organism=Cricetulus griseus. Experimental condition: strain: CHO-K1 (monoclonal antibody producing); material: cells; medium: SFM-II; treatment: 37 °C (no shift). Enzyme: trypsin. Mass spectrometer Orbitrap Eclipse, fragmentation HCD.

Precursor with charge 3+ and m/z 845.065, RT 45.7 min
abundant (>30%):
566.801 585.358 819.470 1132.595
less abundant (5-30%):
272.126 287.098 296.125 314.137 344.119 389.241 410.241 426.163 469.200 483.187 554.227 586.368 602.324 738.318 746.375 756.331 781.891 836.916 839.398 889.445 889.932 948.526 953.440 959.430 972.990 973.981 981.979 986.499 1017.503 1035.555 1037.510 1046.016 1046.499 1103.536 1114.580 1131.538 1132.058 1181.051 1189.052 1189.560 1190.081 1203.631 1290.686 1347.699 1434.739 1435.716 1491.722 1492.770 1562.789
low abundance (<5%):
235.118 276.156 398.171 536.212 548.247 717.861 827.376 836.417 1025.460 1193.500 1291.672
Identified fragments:
y2 +EK: 276.16
y3 +L: 389.24
y5 +PV: 585.36
y7 +PH: 819.47
y7++: 410.24
y8 +E: 948.53
y9 +S: 1035.56
y10 +P: 1132.60
y10++: 566.80
y11 +A: 1203.63
y11++: 602.32
y12 +S: 1290.69
y13 +G: 1347.70
y14 +S: 1434.74
y14++: 717.86
y15 +G: 1491.72
y15++: 746.38
y16 +A: 1562.79
y16++: 781.89
y18++ +SQ: 889.45
y20++ +GQ: 981.98
y21++ +A: 1017.50
y22++ +G: 1046.02
y24++ +GN: 1131.54
y25++ +D: 1189.05
b3 +GVD: 272.13
b9: 756.33
y10-H2O: 1114.58
y17-H2O++: 836.92
y20-H2O++: 972.99
y22-NH3++: 1037.51
b5-NH3: 426.16
b6-NH3: 483.19
b7-NH3: 554.23
b9-H2O: 738.32
prec-NH3+++: 839.40
internal-PH: 235.12
internal-DGN: 287.10
internal-PSE-H2O: 296.13
internal-PSE: 314.14
internal-DGNG: 344.12
internal-PSEPH: 548.25
y25++ isotope: 1189.56
Possible peptides:
#1 GVDGNGAGQSQAGSGSAPSEPHPVLEK | 99%
Modified residues: none; Chemical formula: C104H165N33O41; Backbone bonds with an ion: 19 of 26; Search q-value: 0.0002; Order not fixed by the main ion series: G1-V2, G4-N5, G8-Q9, S10-Q11, P21-H22, P23-V24, E26-K27